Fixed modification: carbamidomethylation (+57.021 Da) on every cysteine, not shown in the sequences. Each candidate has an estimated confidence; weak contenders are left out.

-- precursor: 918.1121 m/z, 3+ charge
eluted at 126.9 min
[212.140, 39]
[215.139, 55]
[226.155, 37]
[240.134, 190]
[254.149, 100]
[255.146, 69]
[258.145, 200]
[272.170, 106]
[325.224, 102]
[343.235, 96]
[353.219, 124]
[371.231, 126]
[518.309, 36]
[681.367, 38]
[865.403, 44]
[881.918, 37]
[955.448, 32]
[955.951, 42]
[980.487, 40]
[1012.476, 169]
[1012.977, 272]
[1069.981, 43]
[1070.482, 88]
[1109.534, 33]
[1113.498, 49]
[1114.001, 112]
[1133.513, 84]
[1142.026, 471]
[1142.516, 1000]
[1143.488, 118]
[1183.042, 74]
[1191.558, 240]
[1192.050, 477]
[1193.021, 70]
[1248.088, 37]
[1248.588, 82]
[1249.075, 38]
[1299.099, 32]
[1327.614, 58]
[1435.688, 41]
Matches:
1) VGTLVGSDNFGNRYYENNAYFVPR, 99%
Modified residues: none; Molecular formula: C124H178N34O38; Calculated mass: 2751.3041 Da; Explained intensity: 68%; Bonds covered: 15 of 23; Source protein: Probable NADH dehydrogenase [ubiquinone] 1 alpha subcomplex subunit 12 (ndua-12, Q9N2W7); Position in protein: 40-63; Species: Caenorhabditis elegans; Neutral mass: 2751.314 Da; Stretches of unproven order: V1-T3, G11-R13, N17-A19, P23-R24
Labelled peaks:
215.14 → internal-TL
240.13 → b3-H2O
255.15 → y2-NH3
258.15 → b3
272.17 → y2
343.24 → a4
353.22 → b4-H2O
371.23 → b4
518.31 → y4
681.37 → y5
881.92 → y14(2+)
955.45 → y15(2+)
955.95 → y15(2+) 13C
980.49 → y8
1012.48 → y16(2+)
1012.98 → y16(2+) 13C
1069.98 → y17(2+)
1070.48 → y17(2+) 13C
1109.53 → y9
1113.50 → y18(2+)
1114.00 → y18(2+) 13C
1133.51 → y19-NH3(2+)
1142.03 → y19(2+)
1183.04 → b21-NH3(2+)
1191.56 → b21(2+)
1192.05 → b21(2+) 13C
1248.09 → y21(2+)
1248.59 → y21(2+) 13C
1435.69 → y11

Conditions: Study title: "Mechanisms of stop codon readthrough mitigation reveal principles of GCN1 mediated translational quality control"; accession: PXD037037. The study's record names Caenorhabditis elegans and Homo sapiens. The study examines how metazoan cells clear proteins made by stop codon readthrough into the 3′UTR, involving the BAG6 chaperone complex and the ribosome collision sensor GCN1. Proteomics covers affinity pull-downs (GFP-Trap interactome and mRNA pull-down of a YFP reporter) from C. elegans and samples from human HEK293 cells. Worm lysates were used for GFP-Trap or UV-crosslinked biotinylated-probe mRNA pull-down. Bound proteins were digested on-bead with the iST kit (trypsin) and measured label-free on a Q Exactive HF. Enzyme: trypsin. Recorded with HCD fragmentation (instrument: Q Exactive HF).